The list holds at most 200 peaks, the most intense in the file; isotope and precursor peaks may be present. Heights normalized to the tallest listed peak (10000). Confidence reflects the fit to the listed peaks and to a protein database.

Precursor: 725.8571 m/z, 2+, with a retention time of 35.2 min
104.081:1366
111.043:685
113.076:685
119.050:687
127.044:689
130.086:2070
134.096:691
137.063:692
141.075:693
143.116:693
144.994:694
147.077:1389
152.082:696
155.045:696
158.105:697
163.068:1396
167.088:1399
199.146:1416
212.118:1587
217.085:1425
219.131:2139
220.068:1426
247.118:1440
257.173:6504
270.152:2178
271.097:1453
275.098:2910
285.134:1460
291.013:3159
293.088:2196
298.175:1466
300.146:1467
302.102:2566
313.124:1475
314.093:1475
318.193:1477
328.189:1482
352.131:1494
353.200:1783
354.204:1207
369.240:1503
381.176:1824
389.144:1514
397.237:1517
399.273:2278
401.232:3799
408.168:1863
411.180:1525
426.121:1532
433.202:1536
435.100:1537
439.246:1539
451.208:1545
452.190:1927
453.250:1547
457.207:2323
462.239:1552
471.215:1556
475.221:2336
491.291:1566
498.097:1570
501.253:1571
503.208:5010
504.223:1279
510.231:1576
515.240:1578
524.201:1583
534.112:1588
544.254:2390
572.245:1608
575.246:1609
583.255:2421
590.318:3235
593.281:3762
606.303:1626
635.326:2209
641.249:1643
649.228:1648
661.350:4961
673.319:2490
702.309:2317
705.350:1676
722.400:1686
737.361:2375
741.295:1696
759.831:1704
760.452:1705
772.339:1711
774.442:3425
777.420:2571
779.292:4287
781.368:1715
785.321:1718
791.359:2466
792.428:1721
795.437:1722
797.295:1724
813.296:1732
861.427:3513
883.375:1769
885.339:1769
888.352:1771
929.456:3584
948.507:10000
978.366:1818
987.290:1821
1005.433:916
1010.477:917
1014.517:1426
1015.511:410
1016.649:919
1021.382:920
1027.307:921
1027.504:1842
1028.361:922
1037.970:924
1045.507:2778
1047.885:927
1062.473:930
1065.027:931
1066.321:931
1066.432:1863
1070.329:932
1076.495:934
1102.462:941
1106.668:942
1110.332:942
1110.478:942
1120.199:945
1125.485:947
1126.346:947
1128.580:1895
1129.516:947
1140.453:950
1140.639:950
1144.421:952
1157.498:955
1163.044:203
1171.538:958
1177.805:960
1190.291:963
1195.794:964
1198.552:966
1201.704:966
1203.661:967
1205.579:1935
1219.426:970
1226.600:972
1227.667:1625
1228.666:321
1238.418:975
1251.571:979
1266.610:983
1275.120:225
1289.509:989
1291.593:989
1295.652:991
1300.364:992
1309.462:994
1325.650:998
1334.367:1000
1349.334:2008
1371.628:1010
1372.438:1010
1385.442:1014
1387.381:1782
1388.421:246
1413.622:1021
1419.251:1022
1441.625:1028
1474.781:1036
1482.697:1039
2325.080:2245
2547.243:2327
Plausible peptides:
* (pyro)-QYDLSSLAKSEGGL	90%
Modifications: cyclisation to pyroglutamate on the N-terminus; Formula: C63H99N15O24; Theoretical neutral mass: 1449.6987 Da; Precursor mass error: +0.6 ppm; Intensity explained: 12%; Cleavages seen: 5 of 13; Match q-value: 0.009
Annotated peaks: y6 at 590.318, y7 at 661.350, y8 at 774.442, y10 at 948.507, b4 at 503.208, b11 at 1205.579, b5-H2O at 572.245, a4 at 475.221

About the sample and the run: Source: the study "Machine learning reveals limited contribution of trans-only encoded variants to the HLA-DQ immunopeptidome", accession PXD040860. Material from Homo sapiens was analysed. Experimental condition: run type: fraction series; strain: IHW09031; material: HLA-homozygous B lymphoblastoid cells; medium: RPMI with 15% fetal bovine serum and sodium pyruvate; extract: HLA-DQ-bound peptides (SPVL3 antibody affinity eluate); fraction: RP-HPLC fraction 23. Protease digestion: not performed. Mass spectrometer used: TripleTOF 5600.